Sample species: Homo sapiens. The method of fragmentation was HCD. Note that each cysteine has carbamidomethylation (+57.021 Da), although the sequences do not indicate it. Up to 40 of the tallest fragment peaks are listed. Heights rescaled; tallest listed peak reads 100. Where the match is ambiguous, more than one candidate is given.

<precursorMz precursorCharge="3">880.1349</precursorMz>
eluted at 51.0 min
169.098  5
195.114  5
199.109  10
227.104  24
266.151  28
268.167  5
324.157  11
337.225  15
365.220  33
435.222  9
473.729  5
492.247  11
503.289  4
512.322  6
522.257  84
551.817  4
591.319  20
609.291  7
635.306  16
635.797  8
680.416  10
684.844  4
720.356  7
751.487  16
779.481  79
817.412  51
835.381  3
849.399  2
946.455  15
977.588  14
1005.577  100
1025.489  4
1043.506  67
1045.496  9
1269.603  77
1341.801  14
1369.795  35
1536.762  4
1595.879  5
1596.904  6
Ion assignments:
435.222 y5
720.356 y8 +GLD
849.399 y9 +E
946.455 y10 +P
473.729 y10²⁺
1043.506 y11 +P
522.257 y11²⁺
1269.603 y13 +PE
635.306 y13²⁺
684.844 y14²⁺ +V
1536.762 y16 +PA
817.412 y17²⁺ +P
512.322 b4
680.416 b6 +PA
779.481 b7 +V
1005.577 b9 +PE
503.289 b9²⁺
551.817 b10²⁺ +P
1369.795 b13 +PAV
1595.879 b15 +PE
1025.489 y11-H2O
751.487 a7
977.588 a9
1341.801 a13
169.098 internal-PA
195.114 internal-PP
199.109 internal-PE-CO
227.104 internal-PE
266.151 internal-PPA
268.167 internal-PAV
324.157 internal-PEP
365.220 internal-PAVP
492.247 internal-PEPPA
591.319 internal-PAVPEP
609.291 internal-PPEGLD
Likeliest peptide: RLELPAVPEPPAVPEPPEGLDSGSGK
Match probability: 90%
Modified residues: none
Calculated monoisotopic mass: 2637.3650 Da
Error: +6.8 ppm
Matched intensity: 95%
Residues whose order the peaks leave open: R1-L4, P5-A6, P8-E9, P11-A12, P14-E15, G19-D21, S22-K26